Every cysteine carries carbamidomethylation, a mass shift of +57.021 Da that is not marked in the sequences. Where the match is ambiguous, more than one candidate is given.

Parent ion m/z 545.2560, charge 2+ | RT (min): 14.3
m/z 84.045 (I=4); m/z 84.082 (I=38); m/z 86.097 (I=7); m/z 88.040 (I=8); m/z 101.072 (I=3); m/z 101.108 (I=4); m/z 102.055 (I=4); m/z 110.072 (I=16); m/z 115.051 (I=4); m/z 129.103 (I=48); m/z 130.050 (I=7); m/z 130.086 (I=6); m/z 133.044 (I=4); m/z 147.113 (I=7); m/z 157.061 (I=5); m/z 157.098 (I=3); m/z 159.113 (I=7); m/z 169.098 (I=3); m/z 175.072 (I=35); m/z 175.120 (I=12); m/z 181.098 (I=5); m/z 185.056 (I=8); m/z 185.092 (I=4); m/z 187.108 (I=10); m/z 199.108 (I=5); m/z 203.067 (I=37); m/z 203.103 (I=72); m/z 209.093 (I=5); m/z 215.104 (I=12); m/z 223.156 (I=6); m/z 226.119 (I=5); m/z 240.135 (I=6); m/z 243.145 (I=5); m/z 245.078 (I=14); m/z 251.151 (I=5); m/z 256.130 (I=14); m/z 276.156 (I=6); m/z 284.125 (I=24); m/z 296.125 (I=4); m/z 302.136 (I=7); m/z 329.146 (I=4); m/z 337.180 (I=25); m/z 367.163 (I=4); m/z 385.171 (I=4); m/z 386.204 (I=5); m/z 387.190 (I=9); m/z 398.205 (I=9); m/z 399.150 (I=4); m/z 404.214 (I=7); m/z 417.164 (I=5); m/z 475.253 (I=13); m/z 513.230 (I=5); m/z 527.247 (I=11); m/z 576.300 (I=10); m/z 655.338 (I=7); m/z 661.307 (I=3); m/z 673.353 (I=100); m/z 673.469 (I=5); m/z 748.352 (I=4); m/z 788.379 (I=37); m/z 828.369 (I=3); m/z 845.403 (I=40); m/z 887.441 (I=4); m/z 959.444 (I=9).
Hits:
- DSVDPTAQEK	99%
Modified residues: none | Calculated monoisotopic mass: 1088.4986 Da | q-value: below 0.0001
Matched peaks:
84.045 → imm. E-H2O
84.082 → imm. K-NH3
88.040 → a1
101.072 → imm. Q
101.108 → imm. K
102.055 → imm. E
129.103 → y1-H2O
130.086 → y1-NH3
147.113 → y1
159.113 → int(SV-CO)
169.098 → int(SV-H2O)
175.072 → a2
181.098 → int(PT-H2O)
185.056 → b2-H2O
187.108 → int(SV)
199.108 → int(PT)
203.067 → b2
215.104 → int(VD)
276.156 → y2
284.125 → b3-H2O
302.136 → b3
329.146 → int(AQE)
337.180 → y6++
385.171 → int(DPTA)
386.204 → y3-H2O
387.190 → y3-NH3
398.205 → int(PTAQ)
399.150 → b4-H2O
404.214 → y3
417.164 → b4
475.253 → y4
527.247 → int(PTAQE)
576.300 → y5
655.338 → y6-H2O
673.353 → y6
788.379 → y7
887.441 → y8

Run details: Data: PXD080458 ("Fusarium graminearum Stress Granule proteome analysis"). The sample originates from Fusarium graminearum. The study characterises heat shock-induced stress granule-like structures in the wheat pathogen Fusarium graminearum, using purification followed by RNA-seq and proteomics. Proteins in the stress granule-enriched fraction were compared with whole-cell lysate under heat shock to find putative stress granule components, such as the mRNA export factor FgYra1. The sample: extract: stress granule-enriched fraction. Cleavage enzyme: trypsin. What were the spectra measured on? Q Exactive.